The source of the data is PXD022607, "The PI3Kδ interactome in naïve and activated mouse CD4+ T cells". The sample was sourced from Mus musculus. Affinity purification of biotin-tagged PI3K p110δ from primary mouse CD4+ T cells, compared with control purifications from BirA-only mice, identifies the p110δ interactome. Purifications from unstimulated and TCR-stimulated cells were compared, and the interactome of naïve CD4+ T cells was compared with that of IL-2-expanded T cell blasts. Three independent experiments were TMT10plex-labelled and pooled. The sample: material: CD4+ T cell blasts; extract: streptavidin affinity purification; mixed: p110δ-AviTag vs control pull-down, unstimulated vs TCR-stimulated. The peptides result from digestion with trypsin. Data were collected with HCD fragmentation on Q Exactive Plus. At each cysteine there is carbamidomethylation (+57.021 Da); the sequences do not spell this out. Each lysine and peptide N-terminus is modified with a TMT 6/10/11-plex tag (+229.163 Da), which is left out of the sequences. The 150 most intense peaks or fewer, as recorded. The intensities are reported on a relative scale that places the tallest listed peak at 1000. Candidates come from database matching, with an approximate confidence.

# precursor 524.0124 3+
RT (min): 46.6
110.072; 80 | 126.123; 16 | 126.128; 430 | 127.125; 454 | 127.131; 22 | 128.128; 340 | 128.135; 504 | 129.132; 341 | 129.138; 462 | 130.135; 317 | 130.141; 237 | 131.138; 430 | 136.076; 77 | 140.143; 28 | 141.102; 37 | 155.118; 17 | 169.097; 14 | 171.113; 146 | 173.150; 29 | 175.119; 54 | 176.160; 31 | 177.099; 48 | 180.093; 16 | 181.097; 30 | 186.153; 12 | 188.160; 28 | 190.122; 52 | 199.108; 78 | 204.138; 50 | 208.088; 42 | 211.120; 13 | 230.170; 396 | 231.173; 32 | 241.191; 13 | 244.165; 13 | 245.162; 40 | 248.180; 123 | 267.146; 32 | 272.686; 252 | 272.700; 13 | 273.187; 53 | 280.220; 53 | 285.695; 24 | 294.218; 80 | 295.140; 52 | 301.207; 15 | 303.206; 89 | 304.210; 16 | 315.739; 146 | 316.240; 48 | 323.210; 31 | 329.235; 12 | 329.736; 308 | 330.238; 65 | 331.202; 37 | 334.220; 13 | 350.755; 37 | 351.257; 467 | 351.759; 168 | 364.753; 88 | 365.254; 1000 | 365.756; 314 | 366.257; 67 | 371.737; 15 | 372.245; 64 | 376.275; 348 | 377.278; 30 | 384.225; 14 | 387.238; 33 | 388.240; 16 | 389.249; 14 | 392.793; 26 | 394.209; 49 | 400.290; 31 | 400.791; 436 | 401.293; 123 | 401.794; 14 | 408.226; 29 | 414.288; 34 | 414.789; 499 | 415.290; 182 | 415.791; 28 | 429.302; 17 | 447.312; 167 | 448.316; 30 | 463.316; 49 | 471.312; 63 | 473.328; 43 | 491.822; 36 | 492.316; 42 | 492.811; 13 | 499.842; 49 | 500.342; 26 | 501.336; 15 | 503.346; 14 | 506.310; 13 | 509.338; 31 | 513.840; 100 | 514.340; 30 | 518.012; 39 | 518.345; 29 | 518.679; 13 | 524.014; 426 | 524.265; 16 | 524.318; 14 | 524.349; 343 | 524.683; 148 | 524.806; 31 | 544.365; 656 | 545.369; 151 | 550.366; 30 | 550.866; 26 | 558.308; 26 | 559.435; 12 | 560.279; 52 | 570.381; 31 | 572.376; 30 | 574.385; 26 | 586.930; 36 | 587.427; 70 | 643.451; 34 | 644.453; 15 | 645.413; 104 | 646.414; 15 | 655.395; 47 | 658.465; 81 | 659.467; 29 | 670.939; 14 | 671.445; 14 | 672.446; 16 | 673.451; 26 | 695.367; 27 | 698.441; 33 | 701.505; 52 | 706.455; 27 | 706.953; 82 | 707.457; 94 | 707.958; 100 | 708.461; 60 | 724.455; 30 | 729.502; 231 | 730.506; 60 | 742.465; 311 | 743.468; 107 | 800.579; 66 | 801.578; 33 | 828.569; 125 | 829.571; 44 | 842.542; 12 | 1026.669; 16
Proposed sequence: KAAVPTPAK (prob. 0.99)
Chemical formula: C64[13C]12H131N14[15N]3O17; Precursor error: -4.4 ppm; Source protein: Nucleolin (Ncl, P09405); Location: 71-79; Species: Mus musculus; Residues the ladder does not order: none
Assigned peaks: 365.254 -> b3^2+ | 544.365 -> y3 | 128.135 -> reporter | 414.789 -> b4^2+ | 129.138 -> reporter | 127.125 -> reporter | 126.128 -> reporter | 131.138 -> reporter | 524.014 -> precursor^3+ | 230.170 -> cleaved tag | 376.275 -> y1 | 524.349 -> precursor^3+ M+1 | 129.132 -> reporter | 128.128 -> reporter | 130.135 -> reporter | 365.756 -> b3^2+ M+1 | 742.465 -> y5 | 329.736 -> b2^2+ | 272.686 -> y3^2+ | 130.141 -> reporter | 729.502 -> b3 | 415.290 -> b4^2+ M+1 | 447.312 -> y2 | 545.369 -> y3 M+1 | 524.683 -> precursor^3+ M+2 | 171.113 -> int(AV) | 828.569 -> b4 | 743.468 -> y5 M+1 | 645.413 -> y4 | 513.840 -> b6^2+ | 658.465 -> b2 | 294.218 -> b1^2+ | 199.108 -> int(PT) | 587.427 -> b1 | 366.257 -> b3^2+ M+2 | 800.579 -> a4 | 330.238 -> b2^2+ M+1 | 730.506 -> b3 M+1 | 273.187 -> y3^2+ M+1 | 701.505 -> a3 | 463.316 -> b5^2+ | 829.571 -> b4 M+1 | 518.012 -> precursor-H2O^3+ | 141.102 -> int(PA-CO) | 801.578 -> a4 M+1 | 231.173 -> cleaved tag M+1 | 323.210 -> y4^2+ | 514.340 -> b6^2+ M+1 | 181.097 -> int(PT-H2O) | 724.455 -> y5-H2O | 377.278 -> y1 M+1 | 448.316 -> y2 M+1 | 518.345 -> precursor-H2O^3+ M+1 | 659.467 -> b2 M+1 | 415.791 -> b4^2+ M+2 | 127.131 -> reporter | 429.302 -> y2-H2O | 126.123 -> reporter | 1026.669 -> b6 | 646.414 -> y4 M+1 | 371.737 -> y5^2+ | 169.097 -> int(PA) | 518.679 -> precursor-H2O^3+ M+2 | 559.435 -> a1